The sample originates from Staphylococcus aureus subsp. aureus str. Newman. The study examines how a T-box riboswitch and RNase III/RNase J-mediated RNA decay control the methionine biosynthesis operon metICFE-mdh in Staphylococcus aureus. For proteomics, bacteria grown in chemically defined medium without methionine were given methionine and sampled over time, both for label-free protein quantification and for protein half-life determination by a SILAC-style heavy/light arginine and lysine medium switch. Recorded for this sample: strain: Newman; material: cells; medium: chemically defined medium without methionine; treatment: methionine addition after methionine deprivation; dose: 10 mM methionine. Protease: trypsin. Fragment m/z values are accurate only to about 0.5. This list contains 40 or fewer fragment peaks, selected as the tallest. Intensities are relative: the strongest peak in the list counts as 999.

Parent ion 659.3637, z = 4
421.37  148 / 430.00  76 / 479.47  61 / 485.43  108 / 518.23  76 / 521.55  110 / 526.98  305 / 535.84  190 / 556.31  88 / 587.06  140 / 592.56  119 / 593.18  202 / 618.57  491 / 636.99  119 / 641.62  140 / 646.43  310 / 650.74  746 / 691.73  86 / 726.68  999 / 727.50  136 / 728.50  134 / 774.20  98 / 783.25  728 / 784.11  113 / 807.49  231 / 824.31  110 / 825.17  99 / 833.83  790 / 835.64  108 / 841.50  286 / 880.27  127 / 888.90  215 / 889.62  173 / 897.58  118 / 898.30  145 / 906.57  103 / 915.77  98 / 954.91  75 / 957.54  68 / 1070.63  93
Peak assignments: 618.57 (y10++), 726.68 (y12++ +TD), 783.25 (y13++ +L), 833.83 (y14++ +T), 556.31 (y14+++), 897.58 (y15++ +Q), 954.91 (y16++ +D), 841.50 (b7+), 421.37 (b7++), 485.43 (b8++ +Q), 1070.63 (b9+ +T), 535.84 (b9++), 592.56 (b10++ +L), 889.62 (b15++)
Candidates, best first:
- [+26.0157]-ISKEELDQTLTDLHKENLLLQK: 0.25
Measured neutral mass: 2633.426 Da